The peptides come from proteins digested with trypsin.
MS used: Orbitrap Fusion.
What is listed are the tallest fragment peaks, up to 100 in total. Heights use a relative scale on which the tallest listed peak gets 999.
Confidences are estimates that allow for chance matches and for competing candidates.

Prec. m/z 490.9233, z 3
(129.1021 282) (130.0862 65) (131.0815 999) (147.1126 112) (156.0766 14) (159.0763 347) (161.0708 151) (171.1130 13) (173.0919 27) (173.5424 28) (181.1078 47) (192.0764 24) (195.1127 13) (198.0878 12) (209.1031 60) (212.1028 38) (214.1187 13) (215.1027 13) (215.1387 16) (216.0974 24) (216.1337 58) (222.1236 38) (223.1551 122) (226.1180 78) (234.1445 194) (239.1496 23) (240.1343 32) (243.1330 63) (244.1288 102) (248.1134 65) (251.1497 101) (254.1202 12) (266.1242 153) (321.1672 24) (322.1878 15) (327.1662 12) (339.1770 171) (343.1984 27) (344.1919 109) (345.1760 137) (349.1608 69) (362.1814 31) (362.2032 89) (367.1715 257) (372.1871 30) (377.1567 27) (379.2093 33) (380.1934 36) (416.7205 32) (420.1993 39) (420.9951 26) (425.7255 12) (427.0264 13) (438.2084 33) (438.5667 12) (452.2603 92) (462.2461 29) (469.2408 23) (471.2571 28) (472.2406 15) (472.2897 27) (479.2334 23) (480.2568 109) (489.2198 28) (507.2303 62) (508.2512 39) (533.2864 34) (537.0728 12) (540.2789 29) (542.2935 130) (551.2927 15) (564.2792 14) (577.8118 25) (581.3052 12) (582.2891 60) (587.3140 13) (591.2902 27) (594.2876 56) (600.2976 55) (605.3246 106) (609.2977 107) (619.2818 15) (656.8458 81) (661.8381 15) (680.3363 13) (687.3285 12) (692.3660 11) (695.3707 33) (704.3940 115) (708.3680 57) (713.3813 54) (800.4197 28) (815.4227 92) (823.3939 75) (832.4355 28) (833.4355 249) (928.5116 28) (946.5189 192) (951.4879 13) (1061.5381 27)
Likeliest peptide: SATGAHIEVDKQSK (near certain)
Monoisotopic mass: 1469.7474 Da
Precursor mass error: +0.4 ppm
Bond coverage: 11 of 13
Measured neutral mass: 1469.748 Da
Order taken from the database: T3-G4, D10-K11
Peak assignments: 147.1126 [y1]; 234.1445 [y2]; 362.2032 [y3]; 605.3246 [y5]; 704.3940 [y6]; 833.4355 [y7]; 946.5189 [y8]; 542.2935 [y9^2]; 577.8118 [y10^2]; 656.8458 [y12^2]; 692.3660 [y13^2]; 159.0763 [b2]; 129.1021 [y1-H2O]; 130.0862 [y1-NH3]; 216.1337 [y2-H2O]; 344.1919 [y3-H2O]; 345.1760 [y3-NH3]; 173.0919 [y3-NH3^2]; 472.2897 [y4-H2O]; 587.3140 [y5-H2O]; 815.4227 [y7-H2O]; 928.5116 [y8-H2O]; 533.2864 [y9-H2O^2]; 507.2303 [b6-H2O]; 254.1202 [b6-H2O^2]; 131.0815 [a2]; 181.1078 [internal-AH-CO]; 198.0878 [internal-QS-H2O]; 209.1031 [internal-AH]; 215.1027 [internal-VD]; 215.1387 [internal-IE-CO]; 216.0974 [internal-QS]; 223.1551 [internal-HI-CO]; 243.1330 [internal-IE]; 244.1288 [internal-DK]; 251.1497 [internal-HI]; 266.1242 [internal-GAH]; 322.1878 [internal-AHI]; 343.1984 [internal-VDK]; 362.1814 [internal-HIE-H2O]; 367.1715 [internal-TGAH]; 372.1871 [internal-DKQ]; 379.2093 [internal-GAHI]; 380.1934 [internal-HIE]; 471.2571 [internal-VDKQ]; 472.2406 [internal-EVDK]